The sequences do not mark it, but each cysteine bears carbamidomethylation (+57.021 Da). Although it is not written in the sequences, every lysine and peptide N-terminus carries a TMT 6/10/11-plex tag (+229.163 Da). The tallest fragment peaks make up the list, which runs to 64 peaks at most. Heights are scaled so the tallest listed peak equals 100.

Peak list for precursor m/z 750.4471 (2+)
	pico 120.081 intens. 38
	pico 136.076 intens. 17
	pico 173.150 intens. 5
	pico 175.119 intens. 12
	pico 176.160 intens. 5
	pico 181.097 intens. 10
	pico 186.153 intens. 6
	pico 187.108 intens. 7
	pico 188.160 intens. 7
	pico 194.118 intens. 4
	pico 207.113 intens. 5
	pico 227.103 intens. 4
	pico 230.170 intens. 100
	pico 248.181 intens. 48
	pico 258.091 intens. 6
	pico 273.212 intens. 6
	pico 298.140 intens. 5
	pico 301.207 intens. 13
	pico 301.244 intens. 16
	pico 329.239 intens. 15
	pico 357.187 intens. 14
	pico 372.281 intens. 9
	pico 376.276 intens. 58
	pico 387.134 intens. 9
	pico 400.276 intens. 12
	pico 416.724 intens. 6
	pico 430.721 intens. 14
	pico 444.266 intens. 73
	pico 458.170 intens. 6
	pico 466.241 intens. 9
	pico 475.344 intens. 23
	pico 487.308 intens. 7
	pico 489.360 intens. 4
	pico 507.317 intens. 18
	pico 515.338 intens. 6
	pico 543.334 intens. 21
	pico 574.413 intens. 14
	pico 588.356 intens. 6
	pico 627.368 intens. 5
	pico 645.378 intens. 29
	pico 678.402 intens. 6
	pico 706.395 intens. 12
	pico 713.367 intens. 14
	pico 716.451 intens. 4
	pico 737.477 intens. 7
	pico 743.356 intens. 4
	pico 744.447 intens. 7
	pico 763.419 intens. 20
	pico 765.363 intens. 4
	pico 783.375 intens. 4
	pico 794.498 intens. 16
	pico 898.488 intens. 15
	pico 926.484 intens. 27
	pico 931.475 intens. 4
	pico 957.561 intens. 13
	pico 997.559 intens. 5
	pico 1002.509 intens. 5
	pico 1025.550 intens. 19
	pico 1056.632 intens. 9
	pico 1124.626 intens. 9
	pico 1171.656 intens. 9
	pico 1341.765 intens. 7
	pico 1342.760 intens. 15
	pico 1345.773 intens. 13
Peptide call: VDVYGYVVK [99%]
Modified residues: only the fixed ones
Molecular formula: C66[13C]8H116N12[15N]2O18
Backbone bonds with an ion: 8 of 8
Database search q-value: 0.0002
From protein: Receptor-type tyrosine-protein phosphatase C (PTPRC, P08575)
Protein positions: 879-887
Organism: Homo sapiens
Order taken from the database: none
Ions assigned: 376.276: y1 | 475.344: y2 | 574.413: y3 | 737.477: y4 | 794.498: y5 | 957.561: y6 | 1056.632: y7 | 1171.656: y8 | 329.239: b1 | 444.266: b2 | 543.334: b3 | 706.395: b4 | 763.419: b5 | 926.484: b6 | 1025.550: b7 | 1124.626: b8 | 301.244: a1 | 515.338: a3 | 678.402: a4 | 898.488: a6 | 997.559: a7 | 136.076: imm(Y) | 230.170: whole tag

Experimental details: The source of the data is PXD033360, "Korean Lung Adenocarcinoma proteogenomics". Sample from Homo sapiens. Sample details: material: lung tissue; clinical group: never-smoker lung adenocarcinoma without EGFR or ALK alteration; extract: tryptic peptides, high-pH reversed-phase fraction, global proteome; fraction: 10. enzyme=trypsin. Instrument = Q Exactive; fragmentation = HCD.